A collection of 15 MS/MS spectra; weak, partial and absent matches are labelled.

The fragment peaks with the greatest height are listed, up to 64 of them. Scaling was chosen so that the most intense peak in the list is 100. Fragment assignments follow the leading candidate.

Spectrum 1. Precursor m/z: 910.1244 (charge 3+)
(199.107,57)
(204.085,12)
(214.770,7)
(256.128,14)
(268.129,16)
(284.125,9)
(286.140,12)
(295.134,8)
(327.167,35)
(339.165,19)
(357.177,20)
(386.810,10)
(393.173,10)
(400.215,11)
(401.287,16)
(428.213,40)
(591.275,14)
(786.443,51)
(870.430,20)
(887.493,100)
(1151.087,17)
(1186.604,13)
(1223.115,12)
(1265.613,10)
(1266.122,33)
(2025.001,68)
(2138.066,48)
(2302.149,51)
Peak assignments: 401.287 is y(3), 786.443 is y(7), 887.493 is y(8), 870.430 is y(17)^2, 2025.001 is y(19), 2138.066 is y(20), 1151.087 is y(21)^2, 1186.604 is y(22)^2, 199.107 is b(2), 286.140 is b(3), 357.177 is b(4), 428.213 is b(5), 591.275 is b(6), 268.129 is b(3)-18, 339.165 is b(4)-18, 400.215 is a(5), 256.128 is internal PSA, 327.167 is internal PSAA, 393.173 is internal SAAY
Best hit: TPSAAYLWVGTGASEAEKTGAQELLR and a sodium ion in place of a proton (+21.982 Da), position not fixed by the fragments (0.40); alternatively something else (0.60)

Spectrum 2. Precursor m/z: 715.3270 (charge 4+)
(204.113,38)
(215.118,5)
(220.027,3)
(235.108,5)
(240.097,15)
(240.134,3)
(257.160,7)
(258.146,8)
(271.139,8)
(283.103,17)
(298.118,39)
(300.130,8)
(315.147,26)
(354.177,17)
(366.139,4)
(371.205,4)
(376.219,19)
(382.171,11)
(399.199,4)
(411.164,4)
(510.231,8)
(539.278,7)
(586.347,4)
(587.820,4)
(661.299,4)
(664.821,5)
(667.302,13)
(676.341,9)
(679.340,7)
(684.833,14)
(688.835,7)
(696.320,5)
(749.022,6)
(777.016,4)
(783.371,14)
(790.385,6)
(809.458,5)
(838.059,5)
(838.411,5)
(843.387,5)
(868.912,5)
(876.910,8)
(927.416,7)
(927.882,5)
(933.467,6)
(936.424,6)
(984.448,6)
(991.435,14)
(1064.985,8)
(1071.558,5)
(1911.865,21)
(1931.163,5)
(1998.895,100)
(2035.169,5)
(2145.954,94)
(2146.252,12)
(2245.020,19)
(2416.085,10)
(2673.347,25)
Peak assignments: 376.219 is y(3), 539.278 is y(4), 676.341 is y(5), 790.385 is y(6), 984.448 is y(7), 783.371 is y(12)^2, 1911.865 is y(15), 1998.895 is y(16), 2145.954 is y(17), 2245.020 is y(18), 749.022 is y(18)^3, 2416.085 is y(20), 315.147 is b(2), 257.160 is y(2)-18, 258.146 is y(2)-17, 991.435 is y(16)-17^2, 1064.985 is y(17)-17^2, 298.118 is b(2)-17, 696.320 is b(6)-17, 843.387 is b(7)-17, 235.108 is internal FS, 271.139 is internal GNV, 300.130 is internal QGN, 399.199 is internal QGNV
Best hit: WQQGNVFSC[Carbamidomethyl]SVMHEALH[Carbamidomethyl]NHYTQK (0.60); alternatively WQQGNVFSC[Carbamidomethyl]SVMH[Carbamidomethyl]EALHNHYTQK (0.05); alternatively something else (0.35)
Too few site-determining ions to place the modification firmly.

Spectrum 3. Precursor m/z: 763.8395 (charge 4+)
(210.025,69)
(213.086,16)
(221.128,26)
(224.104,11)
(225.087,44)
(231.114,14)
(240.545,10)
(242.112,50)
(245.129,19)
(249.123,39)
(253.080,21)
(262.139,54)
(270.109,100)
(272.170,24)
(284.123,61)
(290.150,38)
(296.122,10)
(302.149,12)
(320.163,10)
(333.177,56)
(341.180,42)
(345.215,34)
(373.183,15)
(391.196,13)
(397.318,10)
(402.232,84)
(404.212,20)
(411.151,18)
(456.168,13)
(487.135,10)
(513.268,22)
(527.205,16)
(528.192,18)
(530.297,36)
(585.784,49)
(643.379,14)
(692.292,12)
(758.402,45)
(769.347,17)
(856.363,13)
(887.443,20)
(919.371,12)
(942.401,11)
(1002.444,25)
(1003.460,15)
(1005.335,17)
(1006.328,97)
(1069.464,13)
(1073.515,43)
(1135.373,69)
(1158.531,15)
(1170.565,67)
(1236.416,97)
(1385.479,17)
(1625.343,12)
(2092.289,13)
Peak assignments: 345.215 is y(3), 402.232 is y(4), 530.297 is y(5), 643.379 is y(6), 758.402 is y(7), 887.443 is y(8), 1073.515 is y(10), 1170.565 is y(11), 585.784 is y(11)^2, 213.086 is b(2), 284.123 is b(3), 456.168 is b(4), 527.205 is b(5), 513.268 is y(5)-17, 769.347 is y(16)-18^2, 528.192 is internal PGEED
Best hit: DPAD[Carbamidomethyl]ASEAHESSSRGEAGAPGEEDIQGPTK (0.15); alternatively [Carbamidomethyl]-DPADASEAHESSSRGEAGAPGEEDIQGPTK (0.15); alternatively something else (0.70)
Too few site-determining ions to place the modification firmly.

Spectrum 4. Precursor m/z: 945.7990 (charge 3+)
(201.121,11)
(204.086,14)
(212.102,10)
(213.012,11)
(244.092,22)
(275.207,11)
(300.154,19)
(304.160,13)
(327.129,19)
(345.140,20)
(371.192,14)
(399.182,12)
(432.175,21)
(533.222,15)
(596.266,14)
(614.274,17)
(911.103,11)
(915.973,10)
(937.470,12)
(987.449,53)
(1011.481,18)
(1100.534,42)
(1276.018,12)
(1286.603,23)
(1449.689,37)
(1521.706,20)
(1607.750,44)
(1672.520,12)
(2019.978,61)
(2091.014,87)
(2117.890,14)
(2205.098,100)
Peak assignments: 304.160 is y(2), 987.449 is y(8), 1100.534 is y(9), 1286.603 is y(10), 1449.689 is y(11), 1607.750 is y(13), 2019.978 is y(17), 2091.014 is y(18), 432.175 is b(4), 533.222 is b(5), 614.274 is b(6)-18, 201.121 is internal TV, 244.092 is internal QD, 300.154 is internal ALD, 327.129 is internal TQD-18, 345.140 is internal TQD, 371.192 is internal ALDA
Best hit: STQDTVIALDALSAYWIASH[Carbamidomethyl]TTEER (0.25); alternatively STQDTVIALDALSAYWIASHTTE[Carbamidomethyl]ER (0.10); alternatively something else (0.65)
Too few site-determining ions to place the modification firmly.

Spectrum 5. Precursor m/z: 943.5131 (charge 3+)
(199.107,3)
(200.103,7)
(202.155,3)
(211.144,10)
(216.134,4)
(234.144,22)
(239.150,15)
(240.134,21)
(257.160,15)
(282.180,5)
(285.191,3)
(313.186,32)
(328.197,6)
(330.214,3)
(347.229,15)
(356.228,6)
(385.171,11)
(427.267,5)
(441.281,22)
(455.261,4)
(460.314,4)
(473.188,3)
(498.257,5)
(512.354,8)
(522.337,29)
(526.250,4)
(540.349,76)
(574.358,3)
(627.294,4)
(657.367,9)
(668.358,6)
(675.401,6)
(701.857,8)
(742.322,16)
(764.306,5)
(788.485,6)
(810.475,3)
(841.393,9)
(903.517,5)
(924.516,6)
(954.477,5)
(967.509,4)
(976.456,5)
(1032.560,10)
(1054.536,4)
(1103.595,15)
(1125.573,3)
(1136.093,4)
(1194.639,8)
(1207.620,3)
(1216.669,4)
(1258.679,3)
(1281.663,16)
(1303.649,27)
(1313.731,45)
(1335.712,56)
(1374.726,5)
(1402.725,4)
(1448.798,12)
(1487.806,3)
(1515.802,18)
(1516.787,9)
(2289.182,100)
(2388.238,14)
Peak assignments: 234.144 is y(2), 347.229 is y(3), 460.314 is y(4), 574.358 is y(5), 675.401 is y(6), 788.485 is y(7), 903.517 is y(8), 1032.560 is y(9), 1103.595 is y(10), 1216.669 is y(11), 1313.731 is y(12), 657.367 is y(12)^2, 2289.182 is y(21), 2388.238 is y(22), 1194.639 is y(22)^2, 1258.679 is y(23)^2, 313.186 is b(3), 441.281 is b(4), 540.349 is b(5), 924.516 is b(9), 1303.649 is b(12), 1402.725 is b(13), 701.857 is b(13)^2, 1515.802 is b(14), 216.134 is y(2)-18, 1136.093 is y(21)-18^2, 522.337 is b(5)-18, 285.191 is a(3), 512.354 is a(5), 1374.726 is a(13), 1487.806 is a(14), 199.107 is internal PT, 200.103 is internal AQ, 211.144 is internal LP, 257.160 is internal QK, 282.180 is internal PLA, 328.197 is internal AQK, 356.228 is internal QKV, 385.171 is internal PTAD, 427.267 is internal AQKV, 498.257 is internal PTADL, 526.250 is internal PLAED, 627.294 is internal PTADLE
Best hit: LAQKVPTADLEDVLPLAEDITNILSK + a sodium ion in place of a proton (+21.982 Da) (site open) (0.90)
Protein match: Vitamin D-binding protein (GC, P02774)
Protein's organism: Homo sapiens

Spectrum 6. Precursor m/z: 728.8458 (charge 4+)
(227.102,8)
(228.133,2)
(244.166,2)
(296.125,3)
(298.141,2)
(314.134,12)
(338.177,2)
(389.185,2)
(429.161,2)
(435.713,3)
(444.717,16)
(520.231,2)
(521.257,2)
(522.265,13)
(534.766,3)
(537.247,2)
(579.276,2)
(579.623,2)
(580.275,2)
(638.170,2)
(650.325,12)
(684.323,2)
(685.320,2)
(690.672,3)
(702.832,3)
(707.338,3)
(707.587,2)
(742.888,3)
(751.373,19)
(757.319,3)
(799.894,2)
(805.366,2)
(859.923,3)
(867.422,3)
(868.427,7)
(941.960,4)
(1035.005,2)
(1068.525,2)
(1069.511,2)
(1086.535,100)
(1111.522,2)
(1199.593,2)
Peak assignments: 338.177 is y(2), 522.265 is y(4), 650.325 is y(5), 751.373 is y(6), 444.717 is y(7)^2, 1086.535 is y(9), 799.894 is y(14)^2, 868.427 is y(15)^2, 941.960 is y(16)^2, 1035.005 is y(17)^2, 314.134 is b(3), 435.713 is y(7)-18^2, 1068.525 is y(9)-18, 1069.511 is y(9)-17, 534.766 is y(9)-18^2, 859.923 is y(15)-17^2, 296.125 is b(3)-18, 227.102 is internal PE, 228.133 is internal NL, 429.161 is internal PESD
Best hit: SPESDSIQWFHN[Deamidated]GNLIPTHTQPSYR (0.75); alternatively SPESDSIQWFHNGN[Deamidated]LIPTHTQPSYR (0.25)
Too few site-determining ions to place the modification firmly.

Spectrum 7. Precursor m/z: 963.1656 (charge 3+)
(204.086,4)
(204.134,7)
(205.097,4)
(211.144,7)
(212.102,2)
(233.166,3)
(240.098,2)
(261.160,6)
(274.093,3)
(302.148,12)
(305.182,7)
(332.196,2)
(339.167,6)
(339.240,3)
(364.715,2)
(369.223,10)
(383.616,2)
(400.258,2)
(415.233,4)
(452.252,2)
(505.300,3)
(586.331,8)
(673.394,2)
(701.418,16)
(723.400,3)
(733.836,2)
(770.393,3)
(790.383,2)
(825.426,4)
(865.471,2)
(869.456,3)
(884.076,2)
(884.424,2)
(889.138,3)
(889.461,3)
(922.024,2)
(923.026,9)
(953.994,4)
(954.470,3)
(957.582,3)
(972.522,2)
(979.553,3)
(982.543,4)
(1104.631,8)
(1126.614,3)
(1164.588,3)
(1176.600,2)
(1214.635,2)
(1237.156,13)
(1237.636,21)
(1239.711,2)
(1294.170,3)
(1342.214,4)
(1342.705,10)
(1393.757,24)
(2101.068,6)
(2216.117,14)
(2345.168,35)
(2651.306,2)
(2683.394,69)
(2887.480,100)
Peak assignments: 204.134 is y(2), 305.182 is y(3), 505.300 is y(5), 701.418 is y(7), 957.582 is y(10), 1104.631 is y(11), 673.394 is y(13)^2, 2101.068 is y(19), 2216.117 is y(20), 2345.168 is y(21), 1237.156 is y(22)^2, 2683.394 is y(24), 1342.214 is y(24)^2, 205.097 is b(2), 302.148 is b(3), 415.233 is b(4), 1176.600 is b(10), 1342.705 is b(24)^2, 400.258 is y(4)-18, 1164.588 is y(21)-17^2, 2887.480 is prec, 211.144 is internal PI, 233.166 is internal FL-28, 261.160 is internal FL, 339.240 is internal PIK
Best hit: GFPIKEDFLEQSEQLFGAKPVSLTGK with a sodium ion in place of a proton (+21.982 Da); the site is not settled (0.90)
Protein match: Alpha-2-antiplasmin (SERPINF2, P08697)
Protein's organism: Homo sapiens

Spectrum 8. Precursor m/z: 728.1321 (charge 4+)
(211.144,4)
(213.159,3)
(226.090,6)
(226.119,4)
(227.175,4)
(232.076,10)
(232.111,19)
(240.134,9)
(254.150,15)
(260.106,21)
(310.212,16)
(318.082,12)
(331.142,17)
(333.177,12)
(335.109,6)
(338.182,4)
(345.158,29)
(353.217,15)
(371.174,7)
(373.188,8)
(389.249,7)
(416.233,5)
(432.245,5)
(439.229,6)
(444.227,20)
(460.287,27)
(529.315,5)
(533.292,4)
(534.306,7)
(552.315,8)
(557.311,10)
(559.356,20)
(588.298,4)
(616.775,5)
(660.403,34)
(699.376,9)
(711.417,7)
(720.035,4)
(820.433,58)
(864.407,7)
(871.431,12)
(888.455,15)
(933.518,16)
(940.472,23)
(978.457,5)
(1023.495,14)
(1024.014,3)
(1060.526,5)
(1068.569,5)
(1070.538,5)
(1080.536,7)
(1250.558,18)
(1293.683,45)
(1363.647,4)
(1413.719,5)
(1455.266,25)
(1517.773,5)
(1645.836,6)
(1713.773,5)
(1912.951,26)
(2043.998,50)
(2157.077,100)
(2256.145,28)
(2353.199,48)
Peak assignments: 333.177 is y(3), 432.245 is y(4), 533.292 is y(5), 940.472 is y(8), 1068.569 is y(9), 1293.683 is y(11), 1517.773 is y(13), 1645.836 is y(14), 1912.951 is y(17), 2043.998 is y(18), 2157.077 is y(19), 2256.145 is y(20), 2353.199 is y(21), 345.158 is b(3), 444.227 is b(4), 557.311 is b(5), 1413.719 is y(12)-17, 1070.538 is y(19)-17^2, 416.233 is a(4), 529.315 is a(5), 211.144 is internal LP, 213.159 is internal VL, 226.119 is internal PQ, 232.076 is internal AC[Carbamidomethyl], 232.111 is internal C[Carbamidomethyl]V-28, 260.106 is internal C[Carbamidomethyl]V, 310.212 is internal VLP, 331.142 is internal AC[Carbamidomethyl]V, 373.188 is internal C[Carbamidomethyl]VL
Best hit: IAC[Carbamidomethyl]VLPVLMD[Dehydrated]GIQSHPQKPFYTVGEK (0.80); alternatively something else (0.20)

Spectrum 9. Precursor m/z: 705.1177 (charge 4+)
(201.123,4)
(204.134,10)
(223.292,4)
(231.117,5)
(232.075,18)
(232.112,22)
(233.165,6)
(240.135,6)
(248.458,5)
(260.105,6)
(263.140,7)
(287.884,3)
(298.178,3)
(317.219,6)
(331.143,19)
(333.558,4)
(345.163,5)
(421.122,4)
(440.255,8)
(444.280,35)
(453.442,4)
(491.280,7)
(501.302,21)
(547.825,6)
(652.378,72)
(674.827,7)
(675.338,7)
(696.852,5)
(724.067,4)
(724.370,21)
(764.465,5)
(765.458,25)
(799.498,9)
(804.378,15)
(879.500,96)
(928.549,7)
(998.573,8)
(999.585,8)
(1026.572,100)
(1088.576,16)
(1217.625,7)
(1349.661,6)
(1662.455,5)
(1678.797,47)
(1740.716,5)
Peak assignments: no assignments
Best hit: none found

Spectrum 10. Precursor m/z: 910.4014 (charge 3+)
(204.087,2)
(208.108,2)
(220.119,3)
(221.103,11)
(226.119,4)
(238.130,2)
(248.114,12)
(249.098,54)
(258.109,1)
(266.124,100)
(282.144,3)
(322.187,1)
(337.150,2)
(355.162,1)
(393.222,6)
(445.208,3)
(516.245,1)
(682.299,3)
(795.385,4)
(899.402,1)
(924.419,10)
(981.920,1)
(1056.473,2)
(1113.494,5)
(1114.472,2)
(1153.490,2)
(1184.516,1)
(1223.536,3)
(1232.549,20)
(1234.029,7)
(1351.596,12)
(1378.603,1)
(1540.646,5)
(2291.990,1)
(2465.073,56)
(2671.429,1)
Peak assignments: 322.187 is y(2), 393.222 is y(3), 682.299 is y(5), 795.385 is y(6), 924.419 is y(7), 1153.490 is y(9), 1351.596 is y(11), 981.920 is y(16)^2, 1232.549 is y(20)^2, 266.124 is b(2), 1378.603 is b(11), 1223.536 is y(20)-18^2, 248.114 is b(2)-18, 249.098 is b(2)-17, 238.130 is a(2), 226.119 is internal QP, 258.109 is internal QE, 337.150 is internal PQE-18, 355.162 is internal PQE
Best hit: HQPQEFPTYVEPTNDEIC[Carbamidomethyl]EAFR, carrying a sodium ion in place of a proton (+21.982 Da) at an undetermined site (0.40); alternatively something else (0.60)

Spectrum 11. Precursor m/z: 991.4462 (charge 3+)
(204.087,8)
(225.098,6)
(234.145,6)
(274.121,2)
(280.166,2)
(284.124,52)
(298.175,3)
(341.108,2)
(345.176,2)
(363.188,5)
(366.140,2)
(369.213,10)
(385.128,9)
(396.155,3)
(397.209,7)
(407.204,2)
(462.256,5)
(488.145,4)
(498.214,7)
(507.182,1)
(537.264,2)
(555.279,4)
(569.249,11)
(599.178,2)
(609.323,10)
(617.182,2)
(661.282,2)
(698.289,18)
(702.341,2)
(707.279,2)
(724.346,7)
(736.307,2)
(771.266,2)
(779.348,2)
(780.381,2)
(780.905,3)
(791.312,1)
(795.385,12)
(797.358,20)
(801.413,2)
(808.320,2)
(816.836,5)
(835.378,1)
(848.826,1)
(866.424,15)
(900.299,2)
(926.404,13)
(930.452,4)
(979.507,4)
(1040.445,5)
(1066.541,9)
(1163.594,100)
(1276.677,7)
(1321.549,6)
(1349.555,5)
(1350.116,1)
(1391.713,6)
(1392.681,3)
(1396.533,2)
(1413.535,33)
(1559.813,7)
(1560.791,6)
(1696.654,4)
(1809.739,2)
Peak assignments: 234.145 is y(2), 363.188 is y(3), 462.256 is y(4), 609.323 is y(5), 724.346 is y(6), 795.385 is y(7), 866.424 is y(8), 979.507 is y(9), 1066.541 is y(10), 1163.594 is y(11), 1276.677 is y(12), 1391.713 is y(13), 225.098 is b(2), 385.128 is b(3), 498.214 is b(4), 569.249 is b(5), 698.289 is b(6), 797.358 is b(7), 926.404 is b(8), 1040.445 is b(9), 1413.535 is b(12), 707.279 is b(12)^2, 791.312 is b(14)^2, 1696.654 is b(15), 848.826 is b(15)^2, 1809.739 is b(16), 345.176 is y(3)-18, 779.348 is b(7)-18, 274.121 is internal C[Carbamidomethyl]I, 280.166 is internal LPS-18, 284.124 is internal PAD, 298.175 is internal LPS, 341.108 is internal END[Dehydrated], 369.213 is internal PSLA, 397.209 is internal PADL, 488.145 is internal ND[Dehydrated]EM[Oxidation], 555.279 is internal PSLAAD
Best hit: SHC[Carbamidomethyl]IAEVEND[Dehydrated]EM[Oxidation]PADLPSLAADFVESK (0.75); alternatively SHC[Carbamidomethyl]IAEVENDE[Dehydrated]M[Oxidation]PADLPSLAADFVESK (0.15)
Too few site-determining ions to place the modification firmly.
Protein match: Albumin (ALB, P02768)
Protein's organism: Homo sapiens

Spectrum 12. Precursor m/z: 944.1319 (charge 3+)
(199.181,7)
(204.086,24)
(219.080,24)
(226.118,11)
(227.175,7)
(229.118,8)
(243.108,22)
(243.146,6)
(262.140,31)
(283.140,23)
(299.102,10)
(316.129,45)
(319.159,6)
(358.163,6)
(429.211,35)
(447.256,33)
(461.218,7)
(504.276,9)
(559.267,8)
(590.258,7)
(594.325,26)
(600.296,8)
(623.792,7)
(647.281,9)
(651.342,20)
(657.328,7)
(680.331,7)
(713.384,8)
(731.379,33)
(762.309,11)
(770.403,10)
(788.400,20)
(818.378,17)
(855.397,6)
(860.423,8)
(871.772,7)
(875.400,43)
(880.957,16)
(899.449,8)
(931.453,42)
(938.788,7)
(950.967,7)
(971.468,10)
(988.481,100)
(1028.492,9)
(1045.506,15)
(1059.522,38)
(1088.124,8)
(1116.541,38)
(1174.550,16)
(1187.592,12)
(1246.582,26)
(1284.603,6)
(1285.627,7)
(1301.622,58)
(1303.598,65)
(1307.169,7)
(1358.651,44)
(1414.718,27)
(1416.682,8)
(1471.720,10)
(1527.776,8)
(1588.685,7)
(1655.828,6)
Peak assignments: 262.140 is y(2), 447.256 is y(4), 594.325 is y(5), 731.379 is y(6), 860.423 is y(7), 1059.522 is y(9), 1301.622 is y(11), 1414.718 is y(12), 219.080 is b(2), 461.218 is b(5), 647.281 is b(6), 762.309 is b(7), 875.400 is b(8), 988.481 is b(9), 1174.550 is b(10), 1303.598 is b(11), 1416.682 is b(12), 1284.603 is y(11)-17, 199.181 is internal LI-28, 227.175 is internal LI, 229.118 is internal DL, 243.108 is internal NQ, 243.146 is internal GGK, 316.129 is internal WE, 429.211 is internal IWE
Best hit: SMGGKE[Carbamidomethyl]DLIWELLNQAQEHFGKDK (0.25); alternatively SMGGKED[Carbamidomethyl]LIWELLNQAQEHFGKDK (0.20); alternatively SMGGKEDLIWE[Carbamidomethyl]LLNQAQEHFGKDK (0.15); alternatively SMGGK[Carbamidomethyl]EDLIWELLNQAQEHFGKDK (0.10); alternatively something else (0.30)
Too few site-determining ions to place the modification firmly.

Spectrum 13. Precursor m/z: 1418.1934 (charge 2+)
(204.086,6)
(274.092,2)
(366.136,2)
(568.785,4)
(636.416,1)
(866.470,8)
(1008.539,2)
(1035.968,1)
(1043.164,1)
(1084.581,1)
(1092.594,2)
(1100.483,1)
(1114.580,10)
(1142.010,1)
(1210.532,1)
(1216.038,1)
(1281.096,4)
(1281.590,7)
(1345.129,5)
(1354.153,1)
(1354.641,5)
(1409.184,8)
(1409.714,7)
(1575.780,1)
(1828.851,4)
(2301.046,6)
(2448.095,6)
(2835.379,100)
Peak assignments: 636.416 is y(5), 1008.539 is y(8), 866.470 is b(7), 1575.780 is b(13), 1035.968 is b(17)^2, 1100.483 is b(18)^2, 2301.046 is b(19), 2448.095 is b(20), 1281.096 is b(21)^2, 1345.129 is b(22)^2, 1142.010 is b(19)-18^2, 1216.038 is b(20)-17^2, 1409.184 is prec-18^2, 2835.379 is prec, 1281.590 is b(21)^2 13C
Best hit: [Carbamidomethyl]-LVRPEVDVMC[Carbamidomethyl]TAFHDNEETFLKK (0.15); alternatively LVRPE[Carbamidomethyl]VDVMC[Carbamidomethyl]TAFHDNEETFLKK (0.10); alternatively LVRPEVD[Carbamidomethyl]VMC[Carbamidomethyl]TAFHDNEETFLKK (0.10); alternatively something else (0.65)
Too few site-determining ions to place the modification firmly.

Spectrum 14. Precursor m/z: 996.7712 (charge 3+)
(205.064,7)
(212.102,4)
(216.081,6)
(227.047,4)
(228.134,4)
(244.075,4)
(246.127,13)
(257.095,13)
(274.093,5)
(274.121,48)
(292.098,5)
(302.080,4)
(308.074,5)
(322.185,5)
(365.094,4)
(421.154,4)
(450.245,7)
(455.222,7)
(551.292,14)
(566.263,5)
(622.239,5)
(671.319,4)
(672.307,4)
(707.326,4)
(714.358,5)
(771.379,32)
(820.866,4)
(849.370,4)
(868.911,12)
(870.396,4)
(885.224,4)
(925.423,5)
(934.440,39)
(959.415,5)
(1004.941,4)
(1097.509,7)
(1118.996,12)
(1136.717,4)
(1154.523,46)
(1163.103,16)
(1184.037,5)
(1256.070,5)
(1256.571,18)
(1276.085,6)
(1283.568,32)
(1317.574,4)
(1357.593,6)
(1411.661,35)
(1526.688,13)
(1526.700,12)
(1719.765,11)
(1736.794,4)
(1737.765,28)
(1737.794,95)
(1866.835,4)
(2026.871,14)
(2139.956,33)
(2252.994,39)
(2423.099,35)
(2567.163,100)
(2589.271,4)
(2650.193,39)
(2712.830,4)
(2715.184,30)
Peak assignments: 322.185 is y(2), 450.245 is y(4), 551.292 is y(5), 714.358 is y(6), 771.379 is y(7), 934.440 is y(8), 1097.509 is y(9), 1154.523 is y(10), 1283.568 is y(11), 1411.661 is y(12), 1526.688 is y(13), 820.866 is y(14)^2, 1737.794 is y(15), 1866.835 is y(16), 2026.871 is y(17), 2139.956 is y(18), 1184.037 is y(20)^2, 1256.070 is y(22)^2, 2715.184 is y(24), 274.121 is b(2), 421.154 is b(3), 622.239 is b(6), 849.370 is b(8), 1719.765 is y(15)-18, 1004.941 is y(17)-18^2, 1118.996 is y(19)-17^2, 1276.085 is y(23)-17^2, 671.319 is b(7)-64, 246.127 is a(2), 205.064 is internal M[Oxidation]G, 212.102 is internal PN, 228.134 is internal LN, 292.098 is internal M[Oxidation]GS, 308.074 is internal C[Carbamidomethyl]M[Oxidation], 365.094 is internal C[Carbamidomethyl]M[Oxidation]G, 455.222 is internal PNN[Deamidated]K
Best hit: LC[Carbamidomethyl]M[Oxidation]GSGLNLC[Carbamidomethyl]EPNN[Deamidated]KEGYYGYTGAFR (0.90); alternatively LC[Carbamidomethyl]M[Oxidation]GSGLNLC[Carbamidomethyl]EPN[Deamidated]NKEGYYGYTGAFR (0.10)
Too few site-determining ions to place the modification firmly.
Modified residues: carbamidomethylation on C2, oxidation on M3, carbamidomethylation on C10 and deamidation on N14
Calculated mass: 2987.2888 Da
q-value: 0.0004
Protein match: Serotransferrin (TF, P02787)
Protein's organism: Homo sapiens
Residues the ladder does not order: L1-C2, S5-G6, L7-N8, G23-A24, F25-R26

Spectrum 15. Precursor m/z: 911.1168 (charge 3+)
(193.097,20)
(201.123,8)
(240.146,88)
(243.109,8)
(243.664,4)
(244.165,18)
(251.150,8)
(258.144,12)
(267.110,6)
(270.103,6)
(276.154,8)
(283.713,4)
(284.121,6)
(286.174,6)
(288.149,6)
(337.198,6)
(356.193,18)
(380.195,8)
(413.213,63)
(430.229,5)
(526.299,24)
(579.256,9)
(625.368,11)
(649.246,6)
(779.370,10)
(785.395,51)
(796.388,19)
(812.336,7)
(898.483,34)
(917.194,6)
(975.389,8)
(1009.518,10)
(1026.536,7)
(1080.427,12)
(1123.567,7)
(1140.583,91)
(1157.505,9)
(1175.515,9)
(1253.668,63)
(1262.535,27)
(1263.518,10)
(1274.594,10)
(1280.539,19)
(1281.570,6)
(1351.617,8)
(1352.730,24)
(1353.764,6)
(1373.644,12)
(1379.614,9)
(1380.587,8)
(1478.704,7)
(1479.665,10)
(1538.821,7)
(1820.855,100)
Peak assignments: 276.154 is y(2), 413.213 is y(3), 526.299 is y(4), 625.368 is y(5), 785.395 is y(6), 898.483 is y(7), 1026.536 is y(8), 1140.583 is y(9), 1253.668 is y(10), 1352.730 is y(11), 1538.821 is y(13), 288.149 is b(2), 1080.427 is b(8), 1280.539 is b(10), 1379.614 is b(11), 1478.704 is b(12), 796.388 is b(13)^2, 258.144 is y(2)-18, 1009.518 is y(8)-17, 1123.567 is y(9)-17, 1175.515 is b(9)-18, 1262.535 is b(10)-18, 1263.518 is b(10)-17, 1351.617 is a(11), 201.123 is internal LS, 243.109 is internal NQ, 251.150 is internal LH, 267.110 is internal HE, 286.174 is internal SVV, 356.193 is internal LNQ, 380.195 is internal LHE
Best hit: RMPC[Carbamidomethyl]AE[Carbamidomethyl]DYLSVVLNQLC[Carbamidomethyl]VLHEK (0.30); alternatively RMPC[Carbamidomethyl]AED[Carbamidomethyl]YLSVVLNQLC[Carbamidomethyl]VLHEK (0.25); alternatively [Carbamidomethyl]-RMPC[Carbamidomethyl]AEDYLSVVLNQLC[Carbamidomethyl]VLHEK (0.10); alternatively something else (0.35)
Too few site-determining ions to place the modification firmly.

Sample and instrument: Biological source: Homo sapiens. The peptides result from digestion with trypsin. The mass spectrometer was Q Exactive. The software merged each recognised isotope cluster into one peak at charge 1.